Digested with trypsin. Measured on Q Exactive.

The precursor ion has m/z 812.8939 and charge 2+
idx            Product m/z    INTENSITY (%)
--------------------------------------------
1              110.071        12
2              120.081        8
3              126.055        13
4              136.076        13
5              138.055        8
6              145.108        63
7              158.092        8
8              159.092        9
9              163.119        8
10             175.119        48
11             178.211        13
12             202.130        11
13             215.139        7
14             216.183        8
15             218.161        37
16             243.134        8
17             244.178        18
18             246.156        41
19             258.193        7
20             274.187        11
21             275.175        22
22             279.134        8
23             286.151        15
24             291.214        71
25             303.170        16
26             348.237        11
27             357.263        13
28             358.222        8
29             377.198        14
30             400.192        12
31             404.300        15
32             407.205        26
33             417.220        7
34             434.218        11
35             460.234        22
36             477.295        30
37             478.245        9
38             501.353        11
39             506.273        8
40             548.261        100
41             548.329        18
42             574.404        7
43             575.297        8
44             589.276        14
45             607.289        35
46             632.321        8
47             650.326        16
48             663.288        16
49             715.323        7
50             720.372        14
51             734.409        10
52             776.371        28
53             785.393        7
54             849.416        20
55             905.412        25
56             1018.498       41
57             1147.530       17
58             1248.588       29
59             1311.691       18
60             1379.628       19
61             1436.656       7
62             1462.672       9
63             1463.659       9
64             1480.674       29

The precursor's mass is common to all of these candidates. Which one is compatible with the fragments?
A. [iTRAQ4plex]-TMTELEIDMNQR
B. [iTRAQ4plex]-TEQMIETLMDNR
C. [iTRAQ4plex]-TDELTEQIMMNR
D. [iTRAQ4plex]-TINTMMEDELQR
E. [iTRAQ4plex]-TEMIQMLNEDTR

Choice A, [iTRAQ4plex]-TMTELEIDMNQR. How many b and y ions does each candidate match? 16 for A, 3 for B, 3 for C, 3 for D and 3 for E.

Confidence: 0.99
Marked peaks:
y4+	548.261
whole tag	145.108
y1+	175.119
b1+	246.156
y8+	1018.498
a1+	218.161
b4+	607.289
y10+	1248.588
y6+	776.371
y7+	905.412
b3-H2O+	460.234
b6+	849.416
y11+	1379.628
y9+	1147.530
y5+	663.288
y2-NH3+	286.151
b5+	720.372
b2+	377.198
b4-H2O+	589.276
y3-NH3+	400.192
b3+	478.245
y1-NH3+	158.092
internal-EL	243.134
y3+	417.220
internal-EL-CO	215.139